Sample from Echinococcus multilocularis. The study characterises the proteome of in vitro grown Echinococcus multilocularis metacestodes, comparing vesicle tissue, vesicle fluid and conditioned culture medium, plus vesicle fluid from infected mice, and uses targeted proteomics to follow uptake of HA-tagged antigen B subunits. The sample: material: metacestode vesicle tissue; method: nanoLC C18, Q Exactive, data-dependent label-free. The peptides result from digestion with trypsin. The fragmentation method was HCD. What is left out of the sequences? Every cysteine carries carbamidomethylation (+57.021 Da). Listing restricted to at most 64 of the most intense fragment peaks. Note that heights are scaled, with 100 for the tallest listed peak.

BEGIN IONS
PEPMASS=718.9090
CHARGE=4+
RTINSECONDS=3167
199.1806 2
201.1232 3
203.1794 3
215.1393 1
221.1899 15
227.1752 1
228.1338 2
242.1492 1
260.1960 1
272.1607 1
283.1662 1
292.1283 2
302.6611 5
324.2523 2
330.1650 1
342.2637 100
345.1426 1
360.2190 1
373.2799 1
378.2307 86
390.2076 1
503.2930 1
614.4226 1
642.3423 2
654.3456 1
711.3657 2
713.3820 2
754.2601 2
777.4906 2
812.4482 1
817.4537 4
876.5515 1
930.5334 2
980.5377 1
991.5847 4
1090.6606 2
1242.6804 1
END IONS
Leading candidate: LTDLQAAVGPIVTNEFLVDVYQILLK
Conf.: 0.90
Elemental formula: C134H218N30O39
Precursor mass error: +2.5 ppm
Organism: Echinococcus multilocularis
Precursor neutral mass: 2871.607 Da
Assignments: 215.1393 b2, 260.1960 y2, 330.1650 b3, 373.2799 y3, 614.4226 y5, 642.3423 b6, 713.3820 b7, 777.4906 y6, 812.4482 b8, 876.5515 y7, 991.5847 y8, 1090.6606 y9